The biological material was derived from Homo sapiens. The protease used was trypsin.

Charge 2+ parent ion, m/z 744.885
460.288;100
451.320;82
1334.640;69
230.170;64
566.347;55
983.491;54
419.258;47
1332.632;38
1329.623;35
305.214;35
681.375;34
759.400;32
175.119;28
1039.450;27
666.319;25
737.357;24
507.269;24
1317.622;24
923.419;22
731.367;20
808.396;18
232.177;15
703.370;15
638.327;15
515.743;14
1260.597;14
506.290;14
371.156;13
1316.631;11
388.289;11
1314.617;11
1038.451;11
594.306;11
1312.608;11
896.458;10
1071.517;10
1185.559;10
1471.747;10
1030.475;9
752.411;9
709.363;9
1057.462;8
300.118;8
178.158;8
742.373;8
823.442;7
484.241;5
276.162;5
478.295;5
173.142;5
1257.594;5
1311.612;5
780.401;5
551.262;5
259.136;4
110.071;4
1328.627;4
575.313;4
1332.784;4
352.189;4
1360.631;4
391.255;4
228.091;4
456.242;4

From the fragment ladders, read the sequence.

Precursor m/z = 744.885, charge = 2+, neutral mass = 1487.755 Da.

In the y series, reading runs from the C-terminus and begins at water plus a proton (19.018):
y1 451.320: +432.302 = K(+304.21)
y2 566.347: +115.027 = D
y3 681.375: +115.028 = D
y4 752.411: +71.036 = A
y5 823.442: +71.031 = A
Last y ion to MH+: 665.32 = a stretch of undetermined residues

Take a proton (1.007) as the start and read the b series from the N-terminus:
b1 419.258: +418.251 = N with the terminal +304.21
b2 506.290: +87.032 = S
b3 666.319: +160.029 = C(+57.02)
b4 737.357: +71.038 = A
b5 808.396: +71.039 = A
b6 923.419: +115.023 = D
b7 1038.451: +115.032 = D
Between the last b ion and the whole peptide (MH+ - H2O): 432.30 = K(+304.21)

The peptide comes out as [TMTpro]-NSC[Carbamidomethyl]AADDK[TMTpro], calculated mass 1487.754 Da.

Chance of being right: 0.99
Assignments:
- 305.214: intact tag
- 419.258: b1
- 451.320: y1
- 478.295: a2
- 506.290: b2
- 566.347: y2
- 638.327: a3
- 666.319: b3
- 681.375: y3
- 709.363: a4
- 737.357: b4
- 752.411: y4
- 780.401: a5
- 808.396: b5
- 823.442: y5
- 923.419: b6
- 1038.451: b7